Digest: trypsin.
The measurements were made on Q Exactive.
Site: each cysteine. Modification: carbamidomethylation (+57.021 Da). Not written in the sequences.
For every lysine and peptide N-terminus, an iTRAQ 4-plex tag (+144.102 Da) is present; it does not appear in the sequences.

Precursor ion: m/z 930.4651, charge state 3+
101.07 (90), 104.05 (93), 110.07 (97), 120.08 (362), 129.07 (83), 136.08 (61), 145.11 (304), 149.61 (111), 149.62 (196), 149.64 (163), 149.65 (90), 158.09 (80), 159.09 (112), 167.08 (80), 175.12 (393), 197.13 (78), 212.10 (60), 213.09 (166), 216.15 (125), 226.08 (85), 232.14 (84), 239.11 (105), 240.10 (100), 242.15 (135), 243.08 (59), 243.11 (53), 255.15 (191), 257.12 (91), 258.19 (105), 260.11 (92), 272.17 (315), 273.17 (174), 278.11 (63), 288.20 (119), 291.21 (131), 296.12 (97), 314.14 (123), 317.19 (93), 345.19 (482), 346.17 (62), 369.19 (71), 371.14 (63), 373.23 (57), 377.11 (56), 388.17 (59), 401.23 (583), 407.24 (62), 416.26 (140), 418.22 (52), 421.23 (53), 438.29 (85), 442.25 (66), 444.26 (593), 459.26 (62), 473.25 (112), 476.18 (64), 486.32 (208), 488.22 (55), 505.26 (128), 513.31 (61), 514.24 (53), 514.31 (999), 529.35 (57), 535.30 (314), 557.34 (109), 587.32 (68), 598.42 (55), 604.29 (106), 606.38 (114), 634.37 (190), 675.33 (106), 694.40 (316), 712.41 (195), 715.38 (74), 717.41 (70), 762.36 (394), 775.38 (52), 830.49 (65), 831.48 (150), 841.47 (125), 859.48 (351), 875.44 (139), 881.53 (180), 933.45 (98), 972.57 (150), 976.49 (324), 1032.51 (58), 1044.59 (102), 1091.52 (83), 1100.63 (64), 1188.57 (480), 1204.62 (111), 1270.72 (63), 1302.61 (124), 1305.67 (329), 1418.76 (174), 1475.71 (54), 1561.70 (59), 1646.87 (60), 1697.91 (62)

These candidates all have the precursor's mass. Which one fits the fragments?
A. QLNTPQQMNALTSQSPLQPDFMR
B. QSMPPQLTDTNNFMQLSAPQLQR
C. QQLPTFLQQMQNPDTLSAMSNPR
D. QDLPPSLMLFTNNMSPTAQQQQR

It's C: QQLPTFLQQMQNPDTLSAMSNPR. Ion types: b and y; matched: 2 for A, 4 for B, 19 for C and 2 for D.

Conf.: secure, 99%
Explained peaks:
mz,ion
101.07,imm. Q
104.05,imm. M
120.08,imm. F
145.11,cleaved tag
158.09,y1-17
175.12,y1
212.10,int NP
213.09,int PD
242.15,int QL
243.11,int QN
255.15,y2-17
257.12,int QQ
260.11,int QM
272.17,y2
273.17,b1
296.12,int PDT-18
314.14,int PDT
346.17,int PTF
369.19,y3-17
373.23,a2
388.17,int QQM
401.23,b2
459.26,int LPTF
473.25,y4
486.32,a3
514.31,b3
587.32,int PTFLQ
604.29,y5
675.33,y6
694.40,b5-18
712.41,b5
715.38,int PTFLQQ
762.36,y7
831.48,a6
841.47,b6-18
859.48,b6
875.44,y8
972.57,b7
976.49,y9
1091.52,y10
1100.63,b8
1188.57,y11
1302.61,y12
1561.70,y14